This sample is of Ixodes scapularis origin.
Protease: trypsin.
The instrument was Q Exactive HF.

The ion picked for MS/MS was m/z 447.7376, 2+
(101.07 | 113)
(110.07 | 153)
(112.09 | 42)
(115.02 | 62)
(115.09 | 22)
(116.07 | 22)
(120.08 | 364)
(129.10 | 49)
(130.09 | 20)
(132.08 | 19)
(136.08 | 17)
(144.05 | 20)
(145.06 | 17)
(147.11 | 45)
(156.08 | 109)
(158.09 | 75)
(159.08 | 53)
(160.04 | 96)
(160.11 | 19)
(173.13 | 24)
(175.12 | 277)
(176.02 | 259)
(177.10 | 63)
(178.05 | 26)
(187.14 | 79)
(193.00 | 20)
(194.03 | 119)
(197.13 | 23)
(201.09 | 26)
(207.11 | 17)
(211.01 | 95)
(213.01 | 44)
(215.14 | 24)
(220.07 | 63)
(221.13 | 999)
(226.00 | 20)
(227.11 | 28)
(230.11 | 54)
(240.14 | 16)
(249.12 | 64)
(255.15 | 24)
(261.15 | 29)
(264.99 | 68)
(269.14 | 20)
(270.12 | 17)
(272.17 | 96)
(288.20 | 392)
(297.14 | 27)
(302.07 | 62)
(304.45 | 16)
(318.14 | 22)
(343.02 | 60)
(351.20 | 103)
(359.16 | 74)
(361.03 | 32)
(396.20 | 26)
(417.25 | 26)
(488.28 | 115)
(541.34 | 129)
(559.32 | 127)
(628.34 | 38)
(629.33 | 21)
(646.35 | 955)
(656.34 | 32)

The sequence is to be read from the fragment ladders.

Neutral mass 893.461 Da (precursor m/z 447.7376, 2+).

y ladder, read from the C-terminal end, beginning with water plus a proton (19.018):
y1 175.12: +156.10 = R
y2 288.20: +113.08 = L/I
y3 417.25: +129.05 = E
y4 488.28: +71.03 = A
y5 559.32: +71.04 = A
y6 646.35: +87.03 = S
Delta (MH+ - last y): 248.12 = a gap that may be F + T (this step gives no order)

These singly charged ions give only part of the sequence: <gap 248.12>SAAELR. I and L are not distinguished.

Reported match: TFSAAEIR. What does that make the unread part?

TF accounts for the 248.12 gap (calc. 248.116).
Its calculated mass is 893.461 Da, and the precursor gives 893.461.

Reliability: 99%
Assigned peaks: 175.12 [y1], 288.20 [y2], 417.25 [y3], 488.28 [y4], 559.32 [y5], 646.35 [y6], 249.12 [b2], 158.09 [y1-NH3], 628.34 [y6-H2O], 629.33 [y6-NH3], 318.14 [b3-H2O], 221.13 [a2], 159.08 [internal SA], 201.09 [internal AE], 230.11 [internal SAA], 359.16 [internal SAAE], 112.09 [imm. R-NH3], 120.08 [imm. F]